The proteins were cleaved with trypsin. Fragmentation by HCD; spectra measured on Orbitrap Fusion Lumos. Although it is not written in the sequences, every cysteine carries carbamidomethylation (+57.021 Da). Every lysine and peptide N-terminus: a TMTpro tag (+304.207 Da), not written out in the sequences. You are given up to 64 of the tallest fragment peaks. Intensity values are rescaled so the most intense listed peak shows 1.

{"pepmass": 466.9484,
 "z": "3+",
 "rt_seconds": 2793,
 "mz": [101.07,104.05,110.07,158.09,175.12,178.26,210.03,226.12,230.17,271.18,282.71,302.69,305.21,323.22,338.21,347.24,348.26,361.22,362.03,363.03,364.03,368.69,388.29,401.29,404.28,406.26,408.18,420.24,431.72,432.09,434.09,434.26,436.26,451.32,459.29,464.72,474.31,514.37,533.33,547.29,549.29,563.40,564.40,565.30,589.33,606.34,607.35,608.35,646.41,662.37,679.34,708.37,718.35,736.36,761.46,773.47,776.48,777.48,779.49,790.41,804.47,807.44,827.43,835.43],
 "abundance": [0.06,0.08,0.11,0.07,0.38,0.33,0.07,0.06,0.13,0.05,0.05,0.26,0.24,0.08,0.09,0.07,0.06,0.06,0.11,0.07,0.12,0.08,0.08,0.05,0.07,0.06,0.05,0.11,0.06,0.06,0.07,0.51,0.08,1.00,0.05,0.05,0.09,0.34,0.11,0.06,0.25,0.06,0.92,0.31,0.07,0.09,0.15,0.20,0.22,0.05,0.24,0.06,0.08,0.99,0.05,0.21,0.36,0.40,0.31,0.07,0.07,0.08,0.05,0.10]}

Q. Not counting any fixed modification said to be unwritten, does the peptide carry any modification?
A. No, there is none to report.

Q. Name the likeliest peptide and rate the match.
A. EMNGVLK
Match probability: 0.99
Runners-up: -

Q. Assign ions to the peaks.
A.
- 104.05: immonium M
- 282.71: y2(2+)
- 305.21: whole tag
- 406.26: a1
- 434.26: b1
- 451.32: y1
- 547.29: b2-H2O
- 564.40: y2
- 565.30: b2
- 679.34: b3
- 708.37: a4
- 718.35: b4-H2O
- 736.36: b4
- 807.44: a5
- 835.43: b5

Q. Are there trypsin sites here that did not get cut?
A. Count: 0.

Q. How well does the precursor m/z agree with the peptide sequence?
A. Compared with the calculated m/z (466.9472), the error amounts to +2.6 ppm.

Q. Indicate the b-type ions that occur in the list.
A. b1, b2, b3, b4 and b5.